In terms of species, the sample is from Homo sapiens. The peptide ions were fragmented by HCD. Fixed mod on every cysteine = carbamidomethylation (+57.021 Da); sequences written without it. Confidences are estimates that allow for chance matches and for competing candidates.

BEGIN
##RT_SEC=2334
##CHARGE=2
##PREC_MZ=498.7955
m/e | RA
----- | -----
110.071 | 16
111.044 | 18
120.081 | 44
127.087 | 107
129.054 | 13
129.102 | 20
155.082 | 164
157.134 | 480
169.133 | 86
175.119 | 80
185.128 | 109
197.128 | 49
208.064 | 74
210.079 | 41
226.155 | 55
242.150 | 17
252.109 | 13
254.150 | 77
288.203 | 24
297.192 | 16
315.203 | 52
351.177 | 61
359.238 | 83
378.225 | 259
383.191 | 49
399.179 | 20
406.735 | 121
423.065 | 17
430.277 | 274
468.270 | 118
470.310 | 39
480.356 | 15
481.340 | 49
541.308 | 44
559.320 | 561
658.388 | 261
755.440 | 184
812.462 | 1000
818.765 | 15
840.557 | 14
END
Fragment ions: y8 = 812.462; y5 = 559.320; a2 = 157.134; y4 = 430.277; y6 = 658.388; y7^2+ = 378.225; y7 = 755.440; internal GP = 155.082; y8^2+ = 406.735; b2 = 185.128; internal GP-CO = 127.087; internal PV-CO = 169.133; y3 = 359.238; y1 = 175.119; internal GPV = 254.150; internal PV = 197.128; internal GPVE = 383.191; y5-H2O = 541.308; y2 = 288.203; b3 = 242.150
Top hit: AIGPVEAAIR - 99%
Modified residues: none
Calculated mass: 995.5764 Da
Organism: Homo sapiens
Observed mass: 995.576 Da
Residues the ladder does not order: A1-I2